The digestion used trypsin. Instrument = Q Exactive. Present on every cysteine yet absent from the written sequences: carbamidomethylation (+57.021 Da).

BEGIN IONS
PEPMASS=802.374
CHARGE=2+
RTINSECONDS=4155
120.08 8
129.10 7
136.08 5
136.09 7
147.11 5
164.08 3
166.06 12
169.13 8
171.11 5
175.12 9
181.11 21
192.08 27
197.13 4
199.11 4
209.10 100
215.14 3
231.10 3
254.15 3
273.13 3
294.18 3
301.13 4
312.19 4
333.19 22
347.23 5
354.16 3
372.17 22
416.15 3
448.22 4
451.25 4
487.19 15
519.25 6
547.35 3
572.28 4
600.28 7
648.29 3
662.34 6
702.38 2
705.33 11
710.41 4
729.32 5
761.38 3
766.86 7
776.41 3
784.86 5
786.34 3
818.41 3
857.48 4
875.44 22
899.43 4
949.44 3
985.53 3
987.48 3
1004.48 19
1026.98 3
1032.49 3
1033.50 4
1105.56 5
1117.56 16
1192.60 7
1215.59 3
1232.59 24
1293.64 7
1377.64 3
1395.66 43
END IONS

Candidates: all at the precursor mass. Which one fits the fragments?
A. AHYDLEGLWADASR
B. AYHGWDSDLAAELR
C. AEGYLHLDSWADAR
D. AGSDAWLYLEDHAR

A.

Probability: 90%
Interpreted peaks:
y1 175.12
y3 333.19
y4 448.22
y5 519.25
y6 705.33
y7 818.41
y8 875.44
y9 1004.48
y10 1117.56
y11 1232.59
y12 1395.66
y13++ 766.86
b2 209.10
b3 372.17
b4 487.19
b5 600.28
b6 729.32
b7 786.34
b8 899.43
y12-H2O 1377.64
b3-H2O 354.16
a2 181.11
a5 572.28
int(GL) 171.11
int(HY-CO) 273.13
int(HY) 301.13
int(HYD) 416.15
imm Y 136.08
Likely also present: FFRPNPTGDGTTEQFYTVSIK (3+, m/z 802.40): y1 147.11, y3 347.23, b3 451.25, y5 547.35, b5 662.34, y7 857.48, y8 985.53, b9 1032.49